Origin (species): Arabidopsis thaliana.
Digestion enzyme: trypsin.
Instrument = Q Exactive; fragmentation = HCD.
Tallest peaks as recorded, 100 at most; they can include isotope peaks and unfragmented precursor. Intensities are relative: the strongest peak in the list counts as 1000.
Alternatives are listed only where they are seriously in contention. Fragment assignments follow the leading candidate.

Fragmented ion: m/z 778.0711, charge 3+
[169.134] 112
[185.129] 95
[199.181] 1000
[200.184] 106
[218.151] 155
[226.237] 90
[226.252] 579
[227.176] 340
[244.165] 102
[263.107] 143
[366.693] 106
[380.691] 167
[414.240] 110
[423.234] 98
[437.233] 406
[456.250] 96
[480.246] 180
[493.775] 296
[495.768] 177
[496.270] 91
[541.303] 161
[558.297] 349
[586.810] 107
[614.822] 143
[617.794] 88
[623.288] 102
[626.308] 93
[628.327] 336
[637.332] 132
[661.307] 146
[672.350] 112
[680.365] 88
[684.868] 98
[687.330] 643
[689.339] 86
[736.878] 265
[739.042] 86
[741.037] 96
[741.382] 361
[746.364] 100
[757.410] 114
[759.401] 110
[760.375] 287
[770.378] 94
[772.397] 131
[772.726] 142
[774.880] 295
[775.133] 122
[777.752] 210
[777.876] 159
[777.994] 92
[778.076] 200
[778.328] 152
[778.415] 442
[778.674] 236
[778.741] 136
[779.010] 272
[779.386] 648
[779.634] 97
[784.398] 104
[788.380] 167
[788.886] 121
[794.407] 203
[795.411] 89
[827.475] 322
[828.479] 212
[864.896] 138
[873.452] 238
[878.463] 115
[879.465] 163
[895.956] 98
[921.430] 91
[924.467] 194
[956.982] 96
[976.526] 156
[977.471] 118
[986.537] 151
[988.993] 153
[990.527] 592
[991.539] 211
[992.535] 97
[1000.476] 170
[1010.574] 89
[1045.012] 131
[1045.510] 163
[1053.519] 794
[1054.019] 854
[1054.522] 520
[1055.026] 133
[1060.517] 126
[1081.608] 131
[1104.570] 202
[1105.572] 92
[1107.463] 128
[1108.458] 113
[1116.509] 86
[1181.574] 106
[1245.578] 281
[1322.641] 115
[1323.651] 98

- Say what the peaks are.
  218.151 y2 +AK, 480.246 y4 +FD, 680.365 y6 +TV, 794.407 y7 +N, 990.527 y9 +PV, 495.768 y9^2, 1104.570 y10 +N, 626.308 y11^2 +M(ox), 1322.641 y12 +A, 1053.519 y20^2, 227.176 b2 +LI, 541.303 b6, 456.250 b9^2 +KNQ, 1010.574 b10 +V, 1081.608 b11 +A, 614.822 b12^2 +M(ox), 617.794 y11-17^2, 1045.012 y20-17^2, 199.181 a2, 772.397 parent-17^3, 778.076 parent^3, 200.184 a2 isotope, 496.270 y9^2 isotope, 772.726 parent-17^3 isotope, 778.415 parent^3 isotope, 795.411 y7 isotope, 1045.510 y20-17^2 isotope, 1054.019 y20^2 isotope, 1054.522 y20^2 2nd isotope, 1055.026 y20^2 3rd isotope, 1105.572 y10 isotope, 1323.651 y12 isotope

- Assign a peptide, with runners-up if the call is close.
  LIGDAAKNQVAM(ox)NPVNTVFDAK (99%)

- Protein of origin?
  Heat shock 70 kDa protein 18 (HSP70-18, Q9C7X7), residues 53 to 74; number of other genes with the same peptide: 6.

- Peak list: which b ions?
  b2, b6, b9, b10, b11 and b12.